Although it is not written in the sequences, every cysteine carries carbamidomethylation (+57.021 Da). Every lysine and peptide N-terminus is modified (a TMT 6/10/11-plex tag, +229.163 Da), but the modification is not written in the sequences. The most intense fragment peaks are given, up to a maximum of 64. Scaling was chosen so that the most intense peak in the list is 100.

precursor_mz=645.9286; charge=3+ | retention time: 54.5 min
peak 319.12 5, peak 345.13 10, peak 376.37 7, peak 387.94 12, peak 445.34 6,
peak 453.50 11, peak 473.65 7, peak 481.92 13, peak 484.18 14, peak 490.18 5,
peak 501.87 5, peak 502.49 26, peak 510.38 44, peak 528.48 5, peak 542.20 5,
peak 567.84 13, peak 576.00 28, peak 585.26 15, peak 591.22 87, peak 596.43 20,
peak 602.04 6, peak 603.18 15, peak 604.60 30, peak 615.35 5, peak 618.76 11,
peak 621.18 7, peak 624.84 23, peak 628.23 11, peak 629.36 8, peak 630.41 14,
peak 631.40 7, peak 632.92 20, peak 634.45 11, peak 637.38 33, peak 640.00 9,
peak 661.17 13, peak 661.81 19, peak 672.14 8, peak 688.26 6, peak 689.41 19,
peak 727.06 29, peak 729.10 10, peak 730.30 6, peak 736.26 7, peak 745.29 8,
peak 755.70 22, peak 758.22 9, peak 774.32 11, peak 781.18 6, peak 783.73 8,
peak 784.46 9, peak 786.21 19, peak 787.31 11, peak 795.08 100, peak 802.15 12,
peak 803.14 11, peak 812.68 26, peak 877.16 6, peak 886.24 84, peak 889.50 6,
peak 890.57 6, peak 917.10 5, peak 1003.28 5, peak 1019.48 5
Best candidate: DPGMGAMGGM[+15.9949]GGGMGGGM[+15.9949]F
Probability correct: 40%
Not ruled out: DPGMGAM[+15.9949]GGMGGGMGGGM[+15.9949]F, probability 25%; DPGM[+15.9949]GAMGGMGGGMGGGM[+15.9949]F, probability 15%; DPGMGAMGGMGGGM[+15.9949]GGGM[+15.9949]F, probability 15%
Same sequence; the site is what is uncertain.
Protein: 60 kDa heat shock protein, mitochondrial (Hspd1, P63038)
Peak identities (first sequence): b1 = 345.13; y5 = 484.18; b9^2 = 502.49; b10^2 = 576.00; b11^2 = 604.60; y6 = 615.35; b4 = 630.41; b4 13C = 631.40; b12^2 = 632.92; precursor-H2O^3 = 640.00; b13^2 = 661.17; y7 = 672.14; b14^2 = 727.06; y8 = 729.10; y8 13C = 730.30; b15^2 = 755.70; b6 = 758.22; b16^2 = 783.73; y9 = 786.21; y9 13C = 787.31; b17^2 = 812.68; b18^2 = 886.24; b7 = 889.50; b9 = 1003.28

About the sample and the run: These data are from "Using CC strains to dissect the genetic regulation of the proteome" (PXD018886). Species of origin: Mus musculus. Conditions of this sample: material: liver; strain: Collaborative Cross inbred strains (mixed); mixed: 10 Collaborative Cross mice of both sexes plus pooled reference channel. The protease here was trypsin. Which instrument and fragmentation? Orbitrap Fusion Lumos and CID. Expect fragment mass errors of up to 0.5 m/z.